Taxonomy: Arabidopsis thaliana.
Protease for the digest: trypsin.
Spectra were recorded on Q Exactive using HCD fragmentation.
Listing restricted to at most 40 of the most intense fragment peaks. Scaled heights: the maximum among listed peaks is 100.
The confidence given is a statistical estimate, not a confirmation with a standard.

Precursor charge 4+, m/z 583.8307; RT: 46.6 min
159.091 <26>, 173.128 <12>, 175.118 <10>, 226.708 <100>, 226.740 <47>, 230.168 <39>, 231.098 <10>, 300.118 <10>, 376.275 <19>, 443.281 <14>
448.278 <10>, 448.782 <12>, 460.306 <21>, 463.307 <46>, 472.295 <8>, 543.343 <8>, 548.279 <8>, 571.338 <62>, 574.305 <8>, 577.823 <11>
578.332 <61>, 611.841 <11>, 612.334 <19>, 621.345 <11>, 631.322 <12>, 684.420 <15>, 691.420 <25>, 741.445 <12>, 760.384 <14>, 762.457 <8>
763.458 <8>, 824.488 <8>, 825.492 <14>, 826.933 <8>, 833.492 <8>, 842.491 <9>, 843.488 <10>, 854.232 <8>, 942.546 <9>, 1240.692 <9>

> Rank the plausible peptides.
- [TMT6plex]-VNQIGTVTESIQAALDSK[TMT6plex] (prob. 0.99)

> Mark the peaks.
* 230.168 = cleaved tag
* 231.098 = int(TE)
* 376.275 = y1
* 443.281 = b2
* 463.307 = y2
* 543.343 = a3
* 571.338 = b3
* 578.332 = y3
* 684.420 = b4
* 691.420 = y4
* 741.445 = b5
* 762.457 = y5
* 824.488 = b6-H2O
* 833.492 = y6
* 842.491 = b6

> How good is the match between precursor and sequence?
Theory gives m/z 583.8336; the error is then -4.9 ppm.

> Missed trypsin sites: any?
No site was missed.

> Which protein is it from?
Enolase 1, chloroplastic (ENO1, Q9C9C4), residues 391 to 408 (not unique: other genes encoding it, 2).